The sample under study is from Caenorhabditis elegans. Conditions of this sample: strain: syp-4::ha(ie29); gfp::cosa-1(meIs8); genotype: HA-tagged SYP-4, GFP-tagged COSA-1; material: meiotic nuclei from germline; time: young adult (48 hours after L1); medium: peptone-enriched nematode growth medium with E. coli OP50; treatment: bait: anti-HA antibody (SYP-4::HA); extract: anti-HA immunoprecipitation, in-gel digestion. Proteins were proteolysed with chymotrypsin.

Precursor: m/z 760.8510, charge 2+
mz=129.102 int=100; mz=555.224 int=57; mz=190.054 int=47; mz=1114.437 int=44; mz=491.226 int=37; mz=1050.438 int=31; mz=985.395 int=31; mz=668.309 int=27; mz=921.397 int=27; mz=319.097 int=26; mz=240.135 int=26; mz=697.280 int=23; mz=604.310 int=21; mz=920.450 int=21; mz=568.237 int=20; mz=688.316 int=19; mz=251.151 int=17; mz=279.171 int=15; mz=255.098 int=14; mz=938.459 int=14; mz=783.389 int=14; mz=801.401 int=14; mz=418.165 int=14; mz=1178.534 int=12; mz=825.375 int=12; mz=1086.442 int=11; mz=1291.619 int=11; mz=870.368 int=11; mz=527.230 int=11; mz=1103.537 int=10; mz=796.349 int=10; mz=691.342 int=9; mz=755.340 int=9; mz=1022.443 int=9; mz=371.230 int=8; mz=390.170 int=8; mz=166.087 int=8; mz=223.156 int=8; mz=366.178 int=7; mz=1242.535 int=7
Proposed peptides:
  (+42.01)-M(+15.99)EVHLSDDEKLF [99%]
Modifications: acetylation on the N-terminus and oxidation on M1; Formula: C66H101N15O24S; Precursor mass error: +0.6 ppm; Matched intensity: 63%; Precursor neutral mass: 1519.687 Da; Stretches of unproven order: none
Assigned peaks: 166.087 y1 +F | 279.171 y2 +L | 1103.537 y9 | 190.054 b1 +(+42.01)-M(+15.99) | 319.097 b2 +E | 418.165 b3 +V | 555.224 b4 +H | 668.309 b5 +L | 755.340 b6 +S | 870.368 b7 +D | 985.395 b8 +D | 1114.437 b9 +E | 1242.535 b10 +K | 255.098 b2-64 | 491.226 b4-64 | 604.310 b5-64 | 691.342 b6-64 | 921.397 b8-64 | 1050.438 b9-64 | 1178.534 b10-64 | 1291.619 b11-64 | 390.170 a3 | 527.230 a4 | 1086.442 a9 | 366.178 int EVH | 371.230 int EKL